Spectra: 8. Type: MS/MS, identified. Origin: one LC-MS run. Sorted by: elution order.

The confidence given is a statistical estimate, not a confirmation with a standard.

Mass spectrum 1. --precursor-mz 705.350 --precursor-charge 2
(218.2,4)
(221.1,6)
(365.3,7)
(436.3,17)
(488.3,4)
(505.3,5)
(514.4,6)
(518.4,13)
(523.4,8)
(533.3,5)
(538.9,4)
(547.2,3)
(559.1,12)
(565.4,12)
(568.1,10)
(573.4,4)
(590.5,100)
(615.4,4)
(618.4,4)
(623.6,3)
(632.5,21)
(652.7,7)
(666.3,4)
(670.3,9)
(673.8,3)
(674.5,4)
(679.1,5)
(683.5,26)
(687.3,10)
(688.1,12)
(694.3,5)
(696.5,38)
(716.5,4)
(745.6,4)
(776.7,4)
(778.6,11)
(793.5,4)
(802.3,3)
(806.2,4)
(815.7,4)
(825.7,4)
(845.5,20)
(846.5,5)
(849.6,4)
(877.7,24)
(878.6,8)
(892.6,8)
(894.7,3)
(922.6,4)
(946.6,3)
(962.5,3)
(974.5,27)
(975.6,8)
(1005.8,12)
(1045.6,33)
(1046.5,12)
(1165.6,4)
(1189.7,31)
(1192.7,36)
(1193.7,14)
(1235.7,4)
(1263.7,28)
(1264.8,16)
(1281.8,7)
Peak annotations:
- y2+, 218.2
- y3+, 365.3
- y4+, 436.3
- b4+, 488.3
- b9++, 523.4
- y5+, 565.4
- y10++, 590.5
- b11++, 632.5
- prec-H2O++, 696.5
- b6+, 716.5
- y7+, 793.5
- b7+, 845.5
- b7+ M+1, 846.5
- y8+, 922.6
- a8+, 946.6
- b8+, 974.5
- b8+ M+1, 975.6
- b9+, 1045.6
- b9+ M+1, 1046.5
- b10+, 1192.7
- b10+ M+1, 1193.7
- a11+, 1235.7
- b11+, 1263.7
- b11+ M+1, 1264.8
What it could be:
  TETREVEEAFAK [99%]

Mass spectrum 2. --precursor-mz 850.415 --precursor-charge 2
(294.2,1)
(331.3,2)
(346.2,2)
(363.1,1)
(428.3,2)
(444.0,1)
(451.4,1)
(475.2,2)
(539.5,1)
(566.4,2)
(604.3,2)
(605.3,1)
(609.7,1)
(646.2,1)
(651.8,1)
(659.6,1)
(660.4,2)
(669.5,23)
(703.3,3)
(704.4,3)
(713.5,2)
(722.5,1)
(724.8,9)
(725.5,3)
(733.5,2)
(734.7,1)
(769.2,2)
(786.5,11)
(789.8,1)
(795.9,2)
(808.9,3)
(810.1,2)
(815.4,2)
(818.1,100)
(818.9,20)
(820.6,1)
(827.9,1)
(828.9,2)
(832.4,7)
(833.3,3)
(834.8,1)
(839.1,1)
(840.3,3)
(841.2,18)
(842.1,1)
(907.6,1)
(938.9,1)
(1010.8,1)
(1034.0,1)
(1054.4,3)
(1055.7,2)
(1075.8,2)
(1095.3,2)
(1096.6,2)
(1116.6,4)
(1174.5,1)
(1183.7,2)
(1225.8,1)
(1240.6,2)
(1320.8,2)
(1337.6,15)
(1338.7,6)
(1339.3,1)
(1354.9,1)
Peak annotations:
- y5+, 604.3
- y5+ M+1, 605.3
- y12++, 669.5
- y6+, 703.3
- y13-H2O++ or y13-NH3++, 724.8
- a8+, 832.4
- y7+, 840.3
- prec-H2O++, 841.2
- y9+, 1054.4
- b10+, 1096.6
- y12+, 1337.6
- y12+ M+1, 1338.7
What it could be:
  YAQPGETLHVEEAQK [99%]

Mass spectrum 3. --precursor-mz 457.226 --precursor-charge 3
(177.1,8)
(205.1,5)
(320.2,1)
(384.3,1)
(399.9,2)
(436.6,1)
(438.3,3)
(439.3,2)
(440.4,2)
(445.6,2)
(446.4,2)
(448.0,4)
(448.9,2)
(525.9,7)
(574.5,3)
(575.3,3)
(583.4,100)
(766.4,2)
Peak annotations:
- a2+, 177.1
- b2+, 205.1
- b3+, 320.2
- y9++, 525.9
- y10-H2O++, 574.5
- y10++, 583.4
What it could be:
  GFDEKAFEEVAK [90%]

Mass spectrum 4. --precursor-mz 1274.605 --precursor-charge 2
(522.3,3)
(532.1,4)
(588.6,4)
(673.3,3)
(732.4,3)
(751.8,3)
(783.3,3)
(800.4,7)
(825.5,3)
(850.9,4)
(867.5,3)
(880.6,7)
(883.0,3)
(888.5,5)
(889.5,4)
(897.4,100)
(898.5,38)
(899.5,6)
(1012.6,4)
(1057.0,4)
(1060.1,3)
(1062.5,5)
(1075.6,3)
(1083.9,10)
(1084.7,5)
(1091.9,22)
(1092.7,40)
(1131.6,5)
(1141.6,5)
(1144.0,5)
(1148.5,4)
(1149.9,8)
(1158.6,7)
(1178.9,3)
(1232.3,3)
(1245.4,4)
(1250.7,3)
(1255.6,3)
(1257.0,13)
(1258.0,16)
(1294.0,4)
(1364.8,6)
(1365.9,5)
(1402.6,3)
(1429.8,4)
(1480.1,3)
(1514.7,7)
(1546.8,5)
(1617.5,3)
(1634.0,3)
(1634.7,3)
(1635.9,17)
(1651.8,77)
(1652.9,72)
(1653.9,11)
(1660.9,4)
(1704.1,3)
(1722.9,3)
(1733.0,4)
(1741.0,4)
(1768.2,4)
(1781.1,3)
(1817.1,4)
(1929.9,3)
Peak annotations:
- b4+, 522.3
- y6+, 732.4
- y8+, 888.5
- b7+, 897.4
- b7+ M+1, 898.5
- y19++, 1091.9
- y11-NH3+, 1141.6
- y20++, 1149.9
- y11+, 1158.6
- y12-NH3+, 1255.6
- b12-H2O+, 1429.8
- y14+, 1514.7
- b13+, 1546.8
- y15-NH3+, 1634.7
- y15+, 1651.8
- y15+ M+1, 1652.9
- y17+, 1929.9
What it could be:
  SYDRPYDHLENGVNGVTVEDIR [99%]

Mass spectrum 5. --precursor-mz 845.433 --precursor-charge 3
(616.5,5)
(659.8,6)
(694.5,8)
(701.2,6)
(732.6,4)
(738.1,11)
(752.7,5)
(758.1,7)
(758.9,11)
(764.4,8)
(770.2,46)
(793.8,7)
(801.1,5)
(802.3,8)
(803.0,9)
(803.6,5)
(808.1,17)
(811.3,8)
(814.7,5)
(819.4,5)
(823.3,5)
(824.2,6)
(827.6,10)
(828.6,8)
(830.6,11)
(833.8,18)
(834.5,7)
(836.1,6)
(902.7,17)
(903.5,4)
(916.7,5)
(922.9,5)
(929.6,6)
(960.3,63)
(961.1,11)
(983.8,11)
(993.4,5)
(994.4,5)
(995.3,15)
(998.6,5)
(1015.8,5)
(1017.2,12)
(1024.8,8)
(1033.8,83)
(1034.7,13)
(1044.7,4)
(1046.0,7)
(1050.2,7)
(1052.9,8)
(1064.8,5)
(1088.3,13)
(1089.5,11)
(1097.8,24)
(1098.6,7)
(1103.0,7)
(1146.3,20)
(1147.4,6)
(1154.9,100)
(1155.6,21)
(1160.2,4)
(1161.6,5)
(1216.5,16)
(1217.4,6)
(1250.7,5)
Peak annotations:
- y13++, 738.1
- y20+++, 770.2
- y21+++, 808.1
- y16++, 902.7
- y17++, 960.3
- y18++, 1033.8
- y19++, 1097.8
- y20++, 1154.9
- y10+, 1155.6
- b11+, 1216.5
- b11+ M+1, 1217.4
What it could be:
  LLNQFDTVEGVYEHLDEISGKK [90%]

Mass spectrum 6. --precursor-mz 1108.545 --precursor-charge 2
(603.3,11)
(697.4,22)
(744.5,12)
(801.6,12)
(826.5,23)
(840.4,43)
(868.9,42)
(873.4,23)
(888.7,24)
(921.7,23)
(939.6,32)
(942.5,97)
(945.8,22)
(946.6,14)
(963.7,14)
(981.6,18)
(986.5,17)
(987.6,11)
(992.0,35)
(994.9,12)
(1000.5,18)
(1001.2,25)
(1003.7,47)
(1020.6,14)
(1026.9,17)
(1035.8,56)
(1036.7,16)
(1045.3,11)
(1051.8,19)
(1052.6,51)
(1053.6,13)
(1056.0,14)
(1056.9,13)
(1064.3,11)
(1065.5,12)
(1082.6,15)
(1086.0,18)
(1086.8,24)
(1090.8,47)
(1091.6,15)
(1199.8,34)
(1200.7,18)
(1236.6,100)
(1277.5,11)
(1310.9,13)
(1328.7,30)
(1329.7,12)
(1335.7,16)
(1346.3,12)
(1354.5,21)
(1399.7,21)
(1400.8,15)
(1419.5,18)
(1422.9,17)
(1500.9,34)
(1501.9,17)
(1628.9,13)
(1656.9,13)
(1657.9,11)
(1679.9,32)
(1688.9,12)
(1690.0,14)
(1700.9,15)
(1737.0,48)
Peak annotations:
- y6+, 697.4
- y7+, 826.5
- y15++, 888.7
- y8+, 939.6
- b9-NH3+, 1000.5
- y17++, 1003.7
- b18++, 1035.8
- y9+, 1052.6
- y9+ M+1, 1053.6
- y10+, 1199.8
- y10+ M+1, 1200.7
- b11+, 1277.5
- y11+, 1328.7
- y11+ M+1, 1329.7
- y12+, 1399.7
- y12+ M+1, 1400.8
- y13+, 1500.9
- y13+ M+1, 1501.9
- y14+, 1628.9
- b14+, 1656.9
- b14+ M+1, 1657.9
What it could be:
  LPDDFQTAEFLLEHGQLDK [99%]

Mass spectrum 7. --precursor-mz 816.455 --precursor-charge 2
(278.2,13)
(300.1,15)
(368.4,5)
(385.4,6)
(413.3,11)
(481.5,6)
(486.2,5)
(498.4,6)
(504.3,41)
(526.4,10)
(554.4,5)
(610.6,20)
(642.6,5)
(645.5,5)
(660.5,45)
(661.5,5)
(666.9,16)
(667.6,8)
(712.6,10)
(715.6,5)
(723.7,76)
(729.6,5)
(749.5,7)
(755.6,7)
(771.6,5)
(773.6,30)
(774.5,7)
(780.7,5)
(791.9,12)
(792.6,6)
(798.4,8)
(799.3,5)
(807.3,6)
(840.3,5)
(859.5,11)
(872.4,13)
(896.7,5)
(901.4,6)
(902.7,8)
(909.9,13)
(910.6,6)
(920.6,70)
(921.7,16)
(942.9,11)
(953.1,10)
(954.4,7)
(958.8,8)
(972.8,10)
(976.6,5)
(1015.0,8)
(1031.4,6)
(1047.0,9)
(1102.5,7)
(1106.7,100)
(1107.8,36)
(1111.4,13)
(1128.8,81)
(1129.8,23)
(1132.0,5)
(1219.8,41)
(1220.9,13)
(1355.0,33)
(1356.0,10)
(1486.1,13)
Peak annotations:
- y2+, 278.2
- b3+, 300.1
- a4+, 385.4
- b4+, 413.3
- a5+, 498.4
- y4+, 504.3
- b5+, 526.4
- y9++, 610.6
- y5-H2O+, 642.6
- y5+, 660.5
- y5+ M+1, 661.5
- y10++, 666.9
- b6+, 712.6
- y11++, 723.7
- y6-H2O+, 755.6
- y6+, 773.6
- y6+ M+1, 774.5
- b7+, 859.5
- y7-H2O+, 902.7
- y7+, 920.6
- y7+ M+1, 921.7
- b8+, 972.8
- y8+, 1106.7
- y8+ M+1, 1107.8
- b9+, 1128.8
- b9+ M+1, 1129.8
- y9+, 1219.8
- y9+ M+1, 1220.9
- b11+, 1355.0
- b11+ M+1, 1356.0
- b12+, 1486.1
What it could be:
  ADLLLWFLRPEMK [99%]

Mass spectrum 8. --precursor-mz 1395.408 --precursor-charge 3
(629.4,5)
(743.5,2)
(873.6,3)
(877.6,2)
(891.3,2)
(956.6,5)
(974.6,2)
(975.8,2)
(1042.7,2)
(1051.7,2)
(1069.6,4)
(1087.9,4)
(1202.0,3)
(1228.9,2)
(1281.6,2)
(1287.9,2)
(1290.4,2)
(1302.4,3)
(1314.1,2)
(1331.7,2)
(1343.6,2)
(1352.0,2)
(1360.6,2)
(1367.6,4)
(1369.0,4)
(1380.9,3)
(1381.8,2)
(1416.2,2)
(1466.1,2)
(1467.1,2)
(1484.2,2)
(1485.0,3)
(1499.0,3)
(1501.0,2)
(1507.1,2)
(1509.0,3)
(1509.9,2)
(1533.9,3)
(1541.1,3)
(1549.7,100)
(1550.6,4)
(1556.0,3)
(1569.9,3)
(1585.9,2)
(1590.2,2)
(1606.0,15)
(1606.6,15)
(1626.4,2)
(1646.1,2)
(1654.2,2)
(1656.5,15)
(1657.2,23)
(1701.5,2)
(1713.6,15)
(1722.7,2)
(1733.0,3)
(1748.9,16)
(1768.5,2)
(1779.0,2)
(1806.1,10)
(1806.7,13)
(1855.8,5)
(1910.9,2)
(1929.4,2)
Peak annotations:
- y5+, 629.4
- b8+, 873.6
- b9-H2O+, 956.6
- y23++, 1202.0
- a13+, 1369.0
- y29++, 1501.0
- y14+, 1509.0
- y14+ M+1, 1509.9
- y30++, 1549.7
- y31++, 1606.0
- y15+, 1646.1
- y32++, 1656.5
- y16+, 1733.0
- y34++, 1748.9
- y35++, 1806.1
- y36++, 1855.8
What it could be:
  AQQFVDALTLPLVSVSLGGVETILSHPATMSHAALPEEVR [90%]

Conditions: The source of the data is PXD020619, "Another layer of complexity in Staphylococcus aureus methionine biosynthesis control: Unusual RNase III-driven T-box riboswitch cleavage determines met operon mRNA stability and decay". Organism: Staphylococcus aureus subsp. aureus str. Newman. Sample details: strain: Newman; material: cells; medium: chemically defined medium without methionine; treatment: methionine addition after methionine deprivation; dose: 10 mM methionine; time: 60 min after methionine addition; method: Orbitrap Elite, label-free. The protease used was trypsin. MS2 fragmentation method: CID. Fragments were measured at unit resolution, so match them within 0.5 m/z.